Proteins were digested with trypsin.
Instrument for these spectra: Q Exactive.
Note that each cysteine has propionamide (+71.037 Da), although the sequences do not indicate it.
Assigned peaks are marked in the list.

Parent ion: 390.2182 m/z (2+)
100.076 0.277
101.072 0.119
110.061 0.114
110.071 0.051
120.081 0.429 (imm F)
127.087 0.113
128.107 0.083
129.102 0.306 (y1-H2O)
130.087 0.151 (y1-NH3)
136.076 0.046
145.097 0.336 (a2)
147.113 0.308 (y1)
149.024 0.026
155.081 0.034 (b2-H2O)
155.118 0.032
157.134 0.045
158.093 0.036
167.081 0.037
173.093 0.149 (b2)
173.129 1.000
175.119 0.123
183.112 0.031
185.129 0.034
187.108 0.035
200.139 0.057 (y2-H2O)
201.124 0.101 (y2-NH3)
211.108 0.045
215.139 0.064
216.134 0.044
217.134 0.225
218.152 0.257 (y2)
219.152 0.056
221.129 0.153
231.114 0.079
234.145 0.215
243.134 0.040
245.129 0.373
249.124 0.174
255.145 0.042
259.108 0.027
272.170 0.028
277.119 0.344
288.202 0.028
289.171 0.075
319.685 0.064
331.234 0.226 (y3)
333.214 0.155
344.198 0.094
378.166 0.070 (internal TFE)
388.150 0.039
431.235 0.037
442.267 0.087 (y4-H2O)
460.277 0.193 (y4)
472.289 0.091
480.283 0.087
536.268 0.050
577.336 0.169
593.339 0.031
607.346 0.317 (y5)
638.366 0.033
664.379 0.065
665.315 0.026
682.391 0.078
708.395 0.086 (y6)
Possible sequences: {"ATFELAK": "very strong, 99%"}
PTMs: none | Chemical formula: C36H58N8O11 | Cleavages seen: 6 of 6 | Stretches of unproven order: none